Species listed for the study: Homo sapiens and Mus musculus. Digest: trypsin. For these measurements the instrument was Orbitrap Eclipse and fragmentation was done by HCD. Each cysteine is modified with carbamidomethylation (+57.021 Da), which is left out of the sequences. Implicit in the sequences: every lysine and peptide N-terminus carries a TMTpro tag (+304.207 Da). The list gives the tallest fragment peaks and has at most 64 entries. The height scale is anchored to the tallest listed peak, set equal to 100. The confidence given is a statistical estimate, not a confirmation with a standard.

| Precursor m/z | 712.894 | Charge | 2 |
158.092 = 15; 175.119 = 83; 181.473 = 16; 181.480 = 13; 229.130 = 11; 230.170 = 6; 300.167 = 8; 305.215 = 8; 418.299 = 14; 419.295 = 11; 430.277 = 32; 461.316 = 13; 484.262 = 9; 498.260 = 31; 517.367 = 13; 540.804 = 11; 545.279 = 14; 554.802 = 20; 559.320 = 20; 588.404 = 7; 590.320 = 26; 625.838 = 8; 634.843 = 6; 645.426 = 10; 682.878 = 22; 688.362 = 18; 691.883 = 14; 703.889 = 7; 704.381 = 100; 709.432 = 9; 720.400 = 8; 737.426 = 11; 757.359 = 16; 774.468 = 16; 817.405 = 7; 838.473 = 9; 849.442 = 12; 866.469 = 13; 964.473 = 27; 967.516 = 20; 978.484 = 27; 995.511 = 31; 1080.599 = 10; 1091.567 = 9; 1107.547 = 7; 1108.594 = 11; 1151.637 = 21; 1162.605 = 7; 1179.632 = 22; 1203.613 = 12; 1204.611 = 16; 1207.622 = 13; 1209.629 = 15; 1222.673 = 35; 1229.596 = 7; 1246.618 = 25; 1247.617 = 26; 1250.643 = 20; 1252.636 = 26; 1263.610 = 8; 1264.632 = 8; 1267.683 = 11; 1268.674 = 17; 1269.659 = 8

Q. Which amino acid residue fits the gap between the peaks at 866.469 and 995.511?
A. With a residue mass of 129.043, glutamate (E) matches the gap of 129.042.

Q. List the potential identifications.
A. {"RFEEELAAR": "firm"}

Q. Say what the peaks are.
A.
158.092	y(1)-NH3+
175.119	y(1)+
229.130	y(2)-NH3+
300.167	y(3)-NH3+
305.215	cleaved tag
430.277	y(4)+
461.316	b(1)+
498.260	b(5)++
554.802	b(6)++
559.320	y(5)+
590.320	b(7)++
625.838	b(8)++
688.362	y(6)+
703.889	precursor-H2O++
704.381	precursor-NH3++
709.432	a(3)+
720.400	b(3)-NH3+
737.426	b(3)+
817.405	y(7)+
838.473	a(4)+
849.442	b(4)-NH3+
866.469	b(4)+
964.473	y(8)+
967.516	a(5)+
978.484	b(5)-NH3+
995.511	b(5)+
1080.599	a(6)+
1091.567	b(6)-NH3+
1108.594	b(6)+
1151.637	a(7)+
1162.605	b(7)-NH3+
1179.632	b(7)+

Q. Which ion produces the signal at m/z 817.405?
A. What appears at m/z 817.405 is y(7)+, namely the last 7 residues (EEELAAR), charge 1+.

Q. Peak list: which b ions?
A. b1, b3, b4, b5, b6, b7 and b8.

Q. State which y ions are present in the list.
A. y1, y4, y5, y6, y7 and y8.

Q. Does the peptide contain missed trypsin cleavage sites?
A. After R1; 1 in total.